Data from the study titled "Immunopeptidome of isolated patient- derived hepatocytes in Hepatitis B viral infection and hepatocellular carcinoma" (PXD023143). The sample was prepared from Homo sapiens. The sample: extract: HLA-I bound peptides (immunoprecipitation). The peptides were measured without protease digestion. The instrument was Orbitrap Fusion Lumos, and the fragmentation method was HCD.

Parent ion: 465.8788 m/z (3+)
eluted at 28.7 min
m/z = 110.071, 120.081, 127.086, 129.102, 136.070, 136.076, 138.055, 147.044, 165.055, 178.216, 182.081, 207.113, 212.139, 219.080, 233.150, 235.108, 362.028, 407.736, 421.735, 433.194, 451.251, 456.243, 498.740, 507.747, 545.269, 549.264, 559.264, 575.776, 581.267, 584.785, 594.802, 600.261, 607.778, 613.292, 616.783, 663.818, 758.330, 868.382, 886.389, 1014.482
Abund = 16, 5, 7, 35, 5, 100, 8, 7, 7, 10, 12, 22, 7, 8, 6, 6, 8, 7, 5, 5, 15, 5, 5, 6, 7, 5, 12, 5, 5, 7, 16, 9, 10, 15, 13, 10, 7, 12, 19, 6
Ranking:
1. YAM[Oxidation]KGAGTDDHTL (prob. 99%)
Mods: oxidation on M3
Cleavages seen: 7 of 12
Neutral mass: 1394.615 Da
Stretches of unproven order: G5-A6, G7-T8, D9-H11, T12-L13
Matched peaks:
110.071 imm(H)
136.076 imm(Y)
207.113 a(2)
219.080 int AM[Oxidation]
233.150 y(2)
235.108 b(2)
498.740 y(10)-H2O^2+
507.747 y(10)^2+
549.264 y(11)-CH4SO^2+
581.267 y(11)^2+
584.785 y(12)-CH4SO^2+
600.261 y(5)
607.778 y(12)-H2O^2+
616.783 y(12)^2+
758.330 y(7)
868.382 y(9)-H2O
886.389 y(9)
1014.482 y(10)